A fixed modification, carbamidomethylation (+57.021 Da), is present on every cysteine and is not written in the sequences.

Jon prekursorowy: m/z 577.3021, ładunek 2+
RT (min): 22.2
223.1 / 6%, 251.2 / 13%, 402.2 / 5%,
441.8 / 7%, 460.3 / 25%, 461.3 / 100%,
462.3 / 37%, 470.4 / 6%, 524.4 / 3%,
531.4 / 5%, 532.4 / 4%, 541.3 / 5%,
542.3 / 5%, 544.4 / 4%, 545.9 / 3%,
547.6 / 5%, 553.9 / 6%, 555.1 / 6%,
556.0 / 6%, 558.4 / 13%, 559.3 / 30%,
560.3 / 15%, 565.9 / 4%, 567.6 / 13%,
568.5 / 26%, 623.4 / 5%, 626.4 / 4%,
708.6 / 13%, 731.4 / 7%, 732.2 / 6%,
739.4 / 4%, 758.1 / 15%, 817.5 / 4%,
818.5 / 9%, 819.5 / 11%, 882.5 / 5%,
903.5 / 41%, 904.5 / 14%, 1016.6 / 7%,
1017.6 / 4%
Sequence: HLGDTVEVGAR
Match confidence: very strong, 99%
Modifications: none | Chemical formula: C48H80N16O17 | Theoretical neutral mass: 1152.5887 Da | Share of listed intensity explained: 27% | Cleavages seen: 6 of 10 | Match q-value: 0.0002 | Protein: Uncharacterized ABC transporter permease Rv0072 (Rv0072, P9WG17) | Position in protein: 144-154 | Neutral mass: 1152.590 Da
What each peak is:
402.2	y4
531.4	y5
731.4	y7
903.5	y9
1016.6	y10
251.2	b2
524.4	b5
623.4	b6
223.1	a2
568.5	p-H2O++
904.5	y9 isotope
1017.6	y10 isotope

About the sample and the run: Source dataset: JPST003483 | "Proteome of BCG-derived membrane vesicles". Sample: Mycobacterium tuberculosis variant bovis BCG. Enzyme used for proteolysis: trypsin. Run on LTQ Orbitrap Velos Pro. Low-resolution MS/MS; allow 0.5 m/z on fragment masses.